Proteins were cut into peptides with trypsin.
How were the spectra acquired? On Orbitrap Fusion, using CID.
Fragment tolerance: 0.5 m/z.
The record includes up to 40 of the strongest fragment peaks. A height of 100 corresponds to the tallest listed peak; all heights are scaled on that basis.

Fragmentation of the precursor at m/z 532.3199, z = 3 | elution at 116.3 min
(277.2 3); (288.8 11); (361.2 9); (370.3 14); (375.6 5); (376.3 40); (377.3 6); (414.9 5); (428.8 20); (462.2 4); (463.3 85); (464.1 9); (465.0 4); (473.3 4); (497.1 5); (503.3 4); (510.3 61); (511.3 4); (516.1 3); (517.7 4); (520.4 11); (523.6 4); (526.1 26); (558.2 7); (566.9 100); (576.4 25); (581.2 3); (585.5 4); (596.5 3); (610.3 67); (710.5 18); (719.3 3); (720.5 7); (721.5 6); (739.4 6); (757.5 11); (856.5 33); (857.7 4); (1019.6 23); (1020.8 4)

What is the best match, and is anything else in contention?
[TMT6plex]-ELIGDVYLSK[TMT6plex] 99%

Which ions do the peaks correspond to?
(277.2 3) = none; (288.8 11) = y3++; (361.2 9) = none; (370.3 14) = y4++ or b5-H2O++; (375.6 5) = none; (376.3 40) = y1; (377.3 6) = y1 M+1; (414.9 5) = none; (428.8 20) = b6++; (462.2 4) = none; (463.3 85) = y2; (464.1 9) = y2 M+1; (465.0 4) = none; (473.3 4) = none; (497.1 5) = none; (503.3 4) = none; (510.3 61) = b7++; (511.3 4) = none; (516.1 3) = none; (517.7 4) = none; (520.4 11) = none; (523.6 4) = none; (526.1 26) = none; (558.2 7) = none; (566.9 100) = b8++; (576.4 25) = y3; (581.2 3) = none; (585.5 4) = b3; (596.5 3) = none; (610.3 67) = b9++; (710.5 18) = none; (719.3 3) = none; (720.5 7) = none; (721.5 6) = none; (739.4 6) = none; (757.5 11) = b5; (856.5 33) = b6; (857.7 4) = b6 M+1; (1019.6 23) = b7; (1020.8 4) = b7 M+1

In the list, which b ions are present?
b3, b5, b6, b7, b8 and b9.